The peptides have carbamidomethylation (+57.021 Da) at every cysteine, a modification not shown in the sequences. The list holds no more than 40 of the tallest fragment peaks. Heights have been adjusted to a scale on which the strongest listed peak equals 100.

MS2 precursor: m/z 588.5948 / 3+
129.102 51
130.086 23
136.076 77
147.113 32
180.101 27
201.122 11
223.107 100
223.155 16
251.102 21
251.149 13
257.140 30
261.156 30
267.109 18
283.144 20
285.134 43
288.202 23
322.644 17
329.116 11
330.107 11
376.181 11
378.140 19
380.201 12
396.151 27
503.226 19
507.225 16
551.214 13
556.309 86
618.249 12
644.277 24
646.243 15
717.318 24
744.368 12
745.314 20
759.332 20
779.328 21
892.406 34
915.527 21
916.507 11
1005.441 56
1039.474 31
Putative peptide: SYEEHIPYTHMN[Deamidated]GGK
Assignment confidence: almost certain
Next best: -
Formula: C77H110N20O26S
Theoretical neutral mass: 1762.7621 Da
Precursor mass error: +0.3 ppm
Bonds covered: 8 of 14
From protein: Insulin receptor (INSR, P06213)
Location: 1354-1368
What each peak is: a2 = 223.107 | Y immonium = 136.076 | y9 = 1005.441 | y1-H2O = 129.102 | y1 = 147.113 | y3 = 261.156 | internal-EEH = 396.151 | y6 = 644.277 | y1-NH3 = 130.086 | b2 = 251.102 | b6 = 759.332 | internal-EEH-H2O = 378.140 | y9++ = 503.226 | internal-EH = 267.109 | y6++ = 322.644 | y5 = 507.225 | internal-HI-CO = 223.155 | b5 = 646.243 | internal-HI = 251.149 | a5 = 618.249 | y4 = 376.181

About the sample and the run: Biological source: Homo sapiens. Sample conditions: strain: LoVo. The protein sample was treated with trypsin for digestion. Frag. method: HCD.